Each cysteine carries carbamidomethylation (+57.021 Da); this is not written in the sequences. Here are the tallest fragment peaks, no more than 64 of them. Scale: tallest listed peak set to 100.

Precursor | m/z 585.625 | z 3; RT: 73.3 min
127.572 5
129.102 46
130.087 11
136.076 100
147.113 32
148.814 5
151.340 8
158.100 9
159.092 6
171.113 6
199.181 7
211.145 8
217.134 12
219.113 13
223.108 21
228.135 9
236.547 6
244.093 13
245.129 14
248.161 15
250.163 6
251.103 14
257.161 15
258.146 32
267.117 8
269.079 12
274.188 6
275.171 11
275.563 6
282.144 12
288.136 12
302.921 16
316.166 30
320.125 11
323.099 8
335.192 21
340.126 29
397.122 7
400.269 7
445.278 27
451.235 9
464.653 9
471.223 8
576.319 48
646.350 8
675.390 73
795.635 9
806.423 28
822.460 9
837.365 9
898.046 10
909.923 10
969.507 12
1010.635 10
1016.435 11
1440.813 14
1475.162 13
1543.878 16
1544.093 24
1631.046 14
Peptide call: ENNLPFAYMVMGIQK (almost certain, 99%)
Calculated mass: 1753.8531 Da; Intensity explained: 59%; Bond coverage: 8 of 14; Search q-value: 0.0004; Source protein: Formimidoylglutamase (hutG, A0AAE6M9M9); Stretches of unproven order: E1-N2, N3-L4, P5-Y8, G12-I13
Fragment assignments:
- 129.102: y1-H2O+
- 130.087: y1-NH3+
- 136.076: immonium Y
- 147.113: y1+
- 171.113: int. GI
- 211.145: int. LP
- 217.134: int. PF-CO
- 219.113: int. FA
- 228.135: int. NL
- 244.093: b2+
- 245.129: int. PF
- 257.161: y2-H2O+
- 258.146: y2-NH3+
- 275.171: y2+
- 288.136: int. VMG
- 316.166: int. PFA
- 340.126: b3-H2O+
- 445.278: y4+
- 471.223: b4+
- 576.319: y5+
- 675.390: y6+
- 806.423: y7+

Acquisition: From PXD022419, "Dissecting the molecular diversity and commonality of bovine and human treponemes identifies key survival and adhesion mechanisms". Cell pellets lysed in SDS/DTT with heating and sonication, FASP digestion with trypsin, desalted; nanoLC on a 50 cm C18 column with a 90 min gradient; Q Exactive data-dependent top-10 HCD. The peptides result from digestion with trypsin. Instrument of acquisition: Q Exactive.